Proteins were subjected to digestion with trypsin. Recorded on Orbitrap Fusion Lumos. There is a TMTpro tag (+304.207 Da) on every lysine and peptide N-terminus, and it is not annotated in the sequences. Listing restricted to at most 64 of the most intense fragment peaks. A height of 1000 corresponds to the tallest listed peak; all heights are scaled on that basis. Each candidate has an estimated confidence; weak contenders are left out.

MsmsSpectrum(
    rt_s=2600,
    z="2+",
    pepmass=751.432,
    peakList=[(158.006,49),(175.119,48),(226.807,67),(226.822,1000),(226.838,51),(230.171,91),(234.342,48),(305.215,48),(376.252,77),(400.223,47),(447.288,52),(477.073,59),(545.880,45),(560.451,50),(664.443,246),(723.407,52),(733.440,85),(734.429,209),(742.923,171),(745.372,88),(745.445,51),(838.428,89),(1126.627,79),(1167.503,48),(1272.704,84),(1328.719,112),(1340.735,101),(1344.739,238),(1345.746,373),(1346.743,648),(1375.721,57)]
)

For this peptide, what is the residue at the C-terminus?
R, that is, arginine.

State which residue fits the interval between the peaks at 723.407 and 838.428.
The gap equals 115.021 and corresponds to aspartate (D), which has a residue mass of 115.027.

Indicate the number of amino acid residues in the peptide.
The peptide is 8 residues long.

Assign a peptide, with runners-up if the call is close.
AAFEDKGR [98%]

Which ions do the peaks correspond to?
175.119  y1
664.443  y3
1126.627  y7
376.252  b1
447.288  b2
723.407  b4
838.428  b5
742.923  precursor-NH3²⁺
305.215  tag ion

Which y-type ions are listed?
y1, y3 and y7.

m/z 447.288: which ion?
You are looking at b2 at m/z 447.288, which corresponds to the first 2 residues (AA), charge 1+.

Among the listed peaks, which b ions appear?
b1, b2, b4 and b5.

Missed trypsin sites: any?
1; cleavage was missed after K6.